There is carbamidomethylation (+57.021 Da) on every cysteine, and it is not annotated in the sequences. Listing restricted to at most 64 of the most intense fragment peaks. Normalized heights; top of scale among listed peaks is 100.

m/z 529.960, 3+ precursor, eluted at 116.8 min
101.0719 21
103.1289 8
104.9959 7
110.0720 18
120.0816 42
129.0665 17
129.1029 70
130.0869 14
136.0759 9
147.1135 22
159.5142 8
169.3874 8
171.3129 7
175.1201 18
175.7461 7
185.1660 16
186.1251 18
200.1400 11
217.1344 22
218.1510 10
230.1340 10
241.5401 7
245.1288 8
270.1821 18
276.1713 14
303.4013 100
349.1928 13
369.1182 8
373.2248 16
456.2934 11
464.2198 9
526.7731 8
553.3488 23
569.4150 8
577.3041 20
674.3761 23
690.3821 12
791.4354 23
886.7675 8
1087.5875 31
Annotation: 147.1135 y1 +K, 218.1510 y2 +A, 349.1928 y3 +M, 464.2198 y4 +D, 577.3041 y5 +L, 690.3821 y6 +L, 791.4354 y7 +T, 1087.5875 y10 +PAQ, 129.0665 b2 +GA, 129.1029 y1-H2O, 130.0869 y1-NH3, 200.1400 y2-H2O, 101.0719 a2, 373.2248 internal PFK, 120.0816 imm F
Interpretation: GAPFKPAQTLLDMAK (confident)
Modifications: none
Elemental formula: C72H118N18O20S
Species: Drosophila melanogaster
Order not fixed by the main ion series: G1-A2, P3-K5, P6-Q8

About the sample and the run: This sample is of Drosophila melanogaster origin. Cleavage enzyme: trypsin. Fragmented using HCD.